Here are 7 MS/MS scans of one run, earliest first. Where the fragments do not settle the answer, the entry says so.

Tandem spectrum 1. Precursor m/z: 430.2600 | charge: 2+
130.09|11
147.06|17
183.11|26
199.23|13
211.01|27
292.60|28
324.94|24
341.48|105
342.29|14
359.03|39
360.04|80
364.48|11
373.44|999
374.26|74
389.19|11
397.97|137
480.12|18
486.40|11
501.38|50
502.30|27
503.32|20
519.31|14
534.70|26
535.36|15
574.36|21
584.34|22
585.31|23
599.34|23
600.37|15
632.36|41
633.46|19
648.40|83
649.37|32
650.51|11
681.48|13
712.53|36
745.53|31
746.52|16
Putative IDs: {"LPM(ox)GAIIK with an M+1 precursor": "firm"}
Modifications: oxidation on M3
Cleavages seen: 5 of 7
Annotated peaks: 373.44 -> y3 or y7^2, 648.40 -> y6, 501.38 -> y5, 712.53 -> b7, 649.37 -> y6+i, 745.53 -> y7, 211.01 -> b2, 183.11 -> a2, 324.94 -> y6^2, 599.34 -> b6, 746.52 -> y7+i

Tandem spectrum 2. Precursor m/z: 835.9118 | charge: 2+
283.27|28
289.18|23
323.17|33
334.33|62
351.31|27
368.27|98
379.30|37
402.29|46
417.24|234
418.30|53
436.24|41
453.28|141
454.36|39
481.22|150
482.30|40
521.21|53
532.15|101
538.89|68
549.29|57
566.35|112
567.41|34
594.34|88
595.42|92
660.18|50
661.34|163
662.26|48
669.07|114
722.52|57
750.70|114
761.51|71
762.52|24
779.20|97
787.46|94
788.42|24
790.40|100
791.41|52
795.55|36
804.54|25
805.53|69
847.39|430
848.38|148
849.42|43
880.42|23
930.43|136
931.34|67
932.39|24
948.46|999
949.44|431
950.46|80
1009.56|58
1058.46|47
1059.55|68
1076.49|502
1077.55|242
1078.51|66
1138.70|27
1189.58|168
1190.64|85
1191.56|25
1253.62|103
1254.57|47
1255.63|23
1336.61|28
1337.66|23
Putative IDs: {"LGYFLKTGEEDNQR with an M+1 precursor": "firm"}
Modifications: none
Cleavages seen: 11 of 13
Annotated peaks: 948.46 -> y8, 1076.49 -> y9, 949.44 -> y8+i, 847.39 -> y7, 1077.55 -> y9+i, 417.24 -> y3, 1189.58 -> y10, 661.34 -> y5, 481.22 -> b4, 848.38 -> y7+i, 453.28 -> a4, 930.43 -> y8-H2O, 669.07 -> y11^2, 750.70 -> y12^2, 566.35 -> a5, 1253.62 -> b11, 532.15 -> y4, 790.40 -> y6, 779.20 -> y13^2, 595.42 -> y10^2, 594.34 -> b5, 1190.64 -> y10+i, 805.53 -> b7-H2O, 1059.55 -> y9-NH3, 538.89 -> y9^2, 334.33 -> b3, 1009.56 -> b9, 722.52 -> b6, 418.30 -> y3+i, 791.41 -> y6+i, 662.26 -> y5+i, 1254.57 -> b11+i, 1058.46 -> y9-H2O, 482.30 -> b4+i, 795.55 -> a7, 1336.61 -> y11, 1138.70 -> b10, 1337.66 -> y11+i, 880.42 -> b8

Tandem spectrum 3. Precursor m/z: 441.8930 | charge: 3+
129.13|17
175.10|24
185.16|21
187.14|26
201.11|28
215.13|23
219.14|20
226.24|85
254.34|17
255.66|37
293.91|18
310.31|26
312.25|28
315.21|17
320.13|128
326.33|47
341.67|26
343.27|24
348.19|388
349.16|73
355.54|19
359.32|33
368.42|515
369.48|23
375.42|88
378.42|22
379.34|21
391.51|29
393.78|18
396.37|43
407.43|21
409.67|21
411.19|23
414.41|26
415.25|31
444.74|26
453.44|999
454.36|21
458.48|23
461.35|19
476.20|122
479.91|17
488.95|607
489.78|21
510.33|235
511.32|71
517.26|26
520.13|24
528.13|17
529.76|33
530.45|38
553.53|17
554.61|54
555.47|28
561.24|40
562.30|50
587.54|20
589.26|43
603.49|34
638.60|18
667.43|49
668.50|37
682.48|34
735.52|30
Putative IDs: {"C(pyrocam)GFAGLPKPTHR": "fair"}
Annotated peaks: 453.44 -> y8^2, 488.95 -> y9^2, 368.42 -> y6^2, 348.19 -> b3, 510.33 -> y4, 320.13 -> a3, 476.20 -> b5, 375.42 -> y10^3, 511.32 -> y4+i, 589.26 -> b6, 735.52 -> y6, 201.11 -> b2, 312.25 -> y2, 175.10 -> y1

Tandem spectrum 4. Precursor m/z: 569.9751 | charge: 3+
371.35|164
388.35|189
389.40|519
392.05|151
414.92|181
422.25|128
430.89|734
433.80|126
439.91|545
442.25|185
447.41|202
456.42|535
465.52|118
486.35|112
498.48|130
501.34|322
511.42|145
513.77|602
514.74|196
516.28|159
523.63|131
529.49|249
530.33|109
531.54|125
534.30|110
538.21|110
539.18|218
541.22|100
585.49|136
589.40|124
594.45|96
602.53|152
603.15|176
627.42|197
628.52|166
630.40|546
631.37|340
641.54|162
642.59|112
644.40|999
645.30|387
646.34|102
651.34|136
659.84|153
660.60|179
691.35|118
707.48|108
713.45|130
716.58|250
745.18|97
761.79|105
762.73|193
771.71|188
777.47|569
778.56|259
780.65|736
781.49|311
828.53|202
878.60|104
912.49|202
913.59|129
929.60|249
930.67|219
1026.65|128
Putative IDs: {"KLEASDPSTFELIQK with an M+2 precursor": "firm"}
Modifications: none
Cleavages seen: 10 of 14
Annotated peaks: 644.40 -> b6, 780.65 -> b14^2, 777.47 -> y6, 630.40 -> y5, 439.91 -> y7^2, 456.42 -> b9-H2O^2, 389.40 -> y6^2, 645.30 -> b6+i, 501.34 -> y4, 778.56 -> y6+i, 716.58 -> b13^2, 929.60 -> b9, 529.49 -> b5, 539.18 -> b10^2, 828.53 -> b8, 388.35 -> y3, 442.25 -> b4, 414.92 -> b8^2, 371.35 -> b3 or b7^2, 589.40 -> y10^2, 465.52 -> b9^2, 530.33 -> b5+i, 878.60 -> y7

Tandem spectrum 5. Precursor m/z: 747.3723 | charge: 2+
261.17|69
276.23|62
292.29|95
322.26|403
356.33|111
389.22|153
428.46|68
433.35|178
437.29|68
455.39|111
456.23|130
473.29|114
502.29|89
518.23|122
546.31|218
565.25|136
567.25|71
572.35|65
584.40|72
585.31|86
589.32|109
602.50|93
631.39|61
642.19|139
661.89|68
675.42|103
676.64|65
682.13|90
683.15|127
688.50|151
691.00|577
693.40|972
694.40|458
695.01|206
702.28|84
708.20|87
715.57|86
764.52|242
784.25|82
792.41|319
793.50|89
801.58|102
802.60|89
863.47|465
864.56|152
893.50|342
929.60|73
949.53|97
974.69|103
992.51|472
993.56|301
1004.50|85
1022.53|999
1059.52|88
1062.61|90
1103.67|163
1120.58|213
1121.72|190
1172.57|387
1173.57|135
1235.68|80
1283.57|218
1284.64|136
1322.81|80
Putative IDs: {"LPYQEAVQQDFR": "firm"}
Modifications: none
Mass error: -0.7 ppm
Cleavages seen: 10 of 11
Annotated peaks: 693.40 -> y5, 691.00 -> y11^2, 992.51 -> y8, 863.47 -> y7, 694.40 -> y5+i, 322.26 -> y2, 1172.57 -> b10, 792.41 -> y6, 993.56 -> y8+i, 1283.57 -> y10, 1120.58 -> y9, 1121.72 -> y9+i, 864.56 -> y7+i, 565.25 -> y4, 1284.64 -> y10+i, 1173.57 -> b10+i, 356.33 -> b3-H2O, 675.42 -> y5-H2O, 801.58 -> b7, 502.29 -> b4, 793.50 -> y6+i, 702.28 -> b6, 929.60 -> b8, 437.29 -> y3, 631.39 -> b5

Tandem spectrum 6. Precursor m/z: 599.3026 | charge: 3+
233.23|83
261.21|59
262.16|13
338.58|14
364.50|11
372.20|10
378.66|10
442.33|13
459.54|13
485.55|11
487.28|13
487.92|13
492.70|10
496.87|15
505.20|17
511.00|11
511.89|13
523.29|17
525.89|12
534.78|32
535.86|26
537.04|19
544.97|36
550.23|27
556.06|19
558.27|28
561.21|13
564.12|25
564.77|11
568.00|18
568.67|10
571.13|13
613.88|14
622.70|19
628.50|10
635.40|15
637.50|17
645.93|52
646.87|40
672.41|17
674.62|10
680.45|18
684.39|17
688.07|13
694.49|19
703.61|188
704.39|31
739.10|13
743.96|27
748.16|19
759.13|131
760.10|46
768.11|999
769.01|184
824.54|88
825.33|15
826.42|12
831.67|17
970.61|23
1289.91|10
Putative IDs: {"FLEDSDNPELNKFVK with an M+1 precursor": "firm"}
Modifications: none
Cleavages seen: 5 of 14
Taxon: Sus scrofa
Annotated peaks: 768.11 -> y13^2, 703.61 -> y12^2, 759.13 -> y13-H2O^2, 824.54 -> y14^2, 233.23 -> a2, 645.93 -> y11^2, 544.97 -> y9^2, 550.23 -> y14^3, 564.12 -> a5

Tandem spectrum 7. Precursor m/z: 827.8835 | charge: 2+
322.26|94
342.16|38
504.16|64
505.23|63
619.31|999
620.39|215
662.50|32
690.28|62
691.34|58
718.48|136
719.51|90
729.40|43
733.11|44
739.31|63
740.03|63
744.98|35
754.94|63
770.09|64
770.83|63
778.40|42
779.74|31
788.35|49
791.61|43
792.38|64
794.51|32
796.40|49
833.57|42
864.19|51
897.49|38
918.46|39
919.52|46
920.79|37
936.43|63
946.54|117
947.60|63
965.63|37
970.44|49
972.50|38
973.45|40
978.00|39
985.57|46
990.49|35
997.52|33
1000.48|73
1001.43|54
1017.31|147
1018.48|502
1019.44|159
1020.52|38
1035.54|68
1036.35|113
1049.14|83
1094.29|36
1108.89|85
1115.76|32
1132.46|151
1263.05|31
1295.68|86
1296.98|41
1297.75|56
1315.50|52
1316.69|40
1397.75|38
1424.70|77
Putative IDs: {"QTEYWNNVPAEFR with an M+1 precursor": "firm"}
Modifications: none
Cleavages seen: 6 of 12
Annotated peaks: 619.31 -> y5, 1018.48 -> b8-NH3, 620.39 -> y5+i, 1019.44 -> b8-NH3+i, 1132.46 -> b9 or y9, 718.48 -> y6, 946.54 -> y8, 322.26 -> y2, 1295.68 -> y10, 1424.70 -> y11, 1035.54 -> b8, 947.60 -> y8+i, 936.43 -> b7, 690.28 -> b5-H2O, 918.46 -> b7-H2O, 342.16 -> b3-NH3

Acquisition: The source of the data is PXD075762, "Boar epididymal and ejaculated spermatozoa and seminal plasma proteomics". The sample derives from Sus scrofa domesticus. Sample details: strain: Pietrain; material: ejaculated spermatozoa; health: mature fertile; fraction: gel band 3; extract: SDS extraction, SDS-PAGE in-gel tryptic digest. Proteolysis: trypsin. Which instrument and fragmentation? LTQ Orbitrap Velos and CID. Fragment tolerance: 0.5 m/z.